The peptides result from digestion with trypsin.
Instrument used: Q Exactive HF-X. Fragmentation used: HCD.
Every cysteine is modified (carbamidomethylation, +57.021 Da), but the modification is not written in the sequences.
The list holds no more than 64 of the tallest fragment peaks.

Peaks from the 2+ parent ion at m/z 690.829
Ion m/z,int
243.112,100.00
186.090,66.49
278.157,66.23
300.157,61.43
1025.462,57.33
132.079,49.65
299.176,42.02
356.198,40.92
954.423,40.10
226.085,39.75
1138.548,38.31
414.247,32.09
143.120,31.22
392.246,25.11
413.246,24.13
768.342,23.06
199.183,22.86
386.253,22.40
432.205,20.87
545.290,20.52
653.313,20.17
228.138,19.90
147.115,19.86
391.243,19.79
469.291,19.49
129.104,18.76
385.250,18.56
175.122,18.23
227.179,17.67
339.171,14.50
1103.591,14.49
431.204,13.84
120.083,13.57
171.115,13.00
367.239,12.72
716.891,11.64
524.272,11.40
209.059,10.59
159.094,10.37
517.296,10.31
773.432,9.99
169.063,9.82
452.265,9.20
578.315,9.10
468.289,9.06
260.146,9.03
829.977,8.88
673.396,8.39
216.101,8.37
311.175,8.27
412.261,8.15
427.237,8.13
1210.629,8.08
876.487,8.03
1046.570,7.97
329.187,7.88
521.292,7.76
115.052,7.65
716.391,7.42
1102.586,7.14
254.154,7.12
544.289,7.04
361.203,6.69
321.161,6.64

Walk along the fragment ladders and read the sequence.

At charge 2+, a precursor m/z of 690.829 gives a neutral mass of 1379.643 Da.

y ions in order from the C-terminus, measured from water plus a proton (19.018):
y1 175.122: +156.104 = R
y2 361.203: +186.081 = W
y3 524.272: +163.069 = Y
y4 653.313: +129.041 = E
y5 768.342: +115.029 = D
y6 954.423: +186.081 = W
y7 1025.462: +71.039 = A
y8 1138.548: +113.086 = L/I
What is left from the last y ion to MH+: 242.10 = a gap consistent with N + Q

b ions read from the N-terminal end; the starting point is a proton (1.007):
b2 243.112: +242.105 = a gap consistent with N + Q
b3 356.198: +113.086 = L/I
b4 427.237: +71.039 = A

So far the sequence reads [242.105 Da]LAWDEYWR, with masses in place of the unread parts. L is written for L/I.

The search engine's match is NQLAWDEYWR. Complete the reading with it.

242.105 = NQ (calculated 242.102)
Peptide mass: 1379.626 Da (calculated).

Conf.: very high
Marked peaks: immonium W (159.09); y1 (175.12); b2-NH3 (226.09); b2 (243.11); b3-NH3 (339.17); b3 (356.20); y2 (361.20); b4 (427.24); y3 (524.27); y4 (653.31); y5 (768.34); y6 (954.42); y7 (1025.46); y8 (1138.55)